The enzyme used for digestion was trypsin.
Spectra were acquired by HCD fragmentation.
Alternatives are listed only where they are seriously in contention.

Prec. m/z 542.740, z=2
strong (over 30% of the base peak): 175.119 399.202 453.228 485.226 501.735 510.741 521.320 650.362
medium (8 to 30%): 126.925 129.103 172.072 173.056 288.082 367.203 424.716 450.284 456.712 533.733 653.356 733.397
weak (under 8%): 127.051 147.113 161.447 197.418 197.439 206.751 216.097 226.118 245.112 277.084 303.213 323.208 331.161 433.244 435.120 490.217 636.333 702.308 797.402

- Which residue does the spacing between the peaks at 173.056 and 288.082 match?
  A residue mass of 115.027, that of aspartate (D), matches the observed gap of 115.026.

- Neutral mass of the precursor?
  That works out to 1083.465 Da: (m/z − 1.00728) × 2.

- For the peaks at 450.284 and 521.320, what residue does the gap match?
  The gap equals 71.036 and corresponds to alanine (A), which has a residue mass of 71.037.

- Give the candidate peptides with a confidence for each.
  1) DGDM[Oxidation]EAFKR (99%)

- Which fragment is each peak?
  b2 at 173.056, y1 at 175.119, int(M[Oxidation]E) at 277.084, b3 at 288.082, y2 at 303.213, y6-CH4SO(2+) at 367.203, y6(2+) at 399.202, y7-CH4SO(2+) at 424.716, b4 at 435.120, y3 at 450.284, y8-CH4SO(2+) at 453.228, y7(2+) at 456.712, y8(2+) at 485.226, parent-CH4SO(2+) at 510.741, y4 at 521.320, parent-H2O(2+) at 533.733, y5 at 650.362, y6-CH4SO at 733.397, y6 at 797.402

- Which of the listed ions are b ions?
  b2, b3 and b4.

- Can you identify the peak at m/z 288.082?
  m/z 288.082 corresponds to b3, i.e. the first 3 residues (DGD), charge 1+.

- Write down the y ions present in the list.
  y1, y2, y3, y4, y5, y6, y7 and y8.

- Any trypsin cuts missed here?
  Missed after K8; count 1.